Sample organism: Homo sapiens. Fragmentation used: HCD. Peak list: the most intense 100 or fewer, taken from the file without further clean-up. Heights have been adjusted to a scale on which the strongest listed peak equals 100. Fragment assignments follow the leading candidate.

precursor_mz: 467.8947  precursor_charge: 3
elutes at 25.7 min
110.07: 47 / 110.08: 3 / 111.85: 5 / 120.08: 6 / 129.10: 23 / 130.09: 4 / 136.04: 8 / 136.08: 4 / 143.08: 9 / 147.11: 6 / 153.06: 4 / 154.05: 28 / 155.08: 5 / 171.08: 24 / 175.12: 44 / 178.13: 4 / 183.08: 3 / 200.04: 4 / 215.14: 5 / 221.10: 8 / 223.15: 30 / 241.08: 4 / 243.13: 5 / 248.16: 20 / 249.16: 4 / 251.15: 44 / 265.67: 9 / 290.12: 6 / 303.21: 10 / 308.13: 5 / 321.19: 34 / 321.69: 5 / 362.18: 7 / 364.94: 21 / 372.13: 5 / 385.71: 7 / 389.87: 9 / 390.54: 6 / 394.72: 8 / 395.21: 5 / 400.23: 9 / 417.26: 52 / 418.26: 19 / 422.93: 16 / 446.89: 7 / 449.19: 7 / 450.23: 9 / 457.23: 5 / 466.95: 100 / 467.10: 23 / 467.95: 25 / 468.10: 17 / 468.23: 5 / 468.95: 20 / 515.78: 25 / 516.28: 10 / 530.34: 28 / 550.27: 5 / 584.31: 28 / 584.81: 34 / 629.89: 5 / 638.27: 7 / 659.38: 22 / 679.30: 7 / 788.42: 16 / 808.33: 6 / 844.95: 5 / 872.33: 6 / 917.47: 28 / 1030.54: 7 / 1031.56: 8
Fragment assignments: y1 175.12; y2 303.21; y3 417.26; y4 530.34; y4(2+) 265.67; y5 659.38; y6 788.42; y6(2+) 394.72; y7 917.47; y8 1030.54; y8(2+) 515.78; y9(2+) 584.31; y9(3+) 389.87; b3 372.13; b7 872.33; y3-NH3 400.23; y5-H2O(2+) 321.19; y6-H2O(2+) 385.71; y7-H2O(2+) 450.23; b2-CH4SO 171.08; b3-CH4SO 308.13; b6-CH4SO 679.30; internal LE-CO 215.14; internal HL-CO 223.15; internal LE 243.13; internal HL 251.15; imm. H 110.07; y5-H2O(2+) isotope 321.69; y3 isotope 418.26; y8(2+) isotope 516.28; y9(2+) isotope 584.81
Best match: SM(+15.99)HLEEEINKR
Probability: 99%
Modifications: oxidation on M2 | Calculated monoisotopic mass: 1400.6718 Da | Precursor error: -6.8 ppm | Intensity explained: 56% | Bonds covered: 9 of 10 | Taxon: Homo sapiens | Precursor neutral mass: 1400.662 Da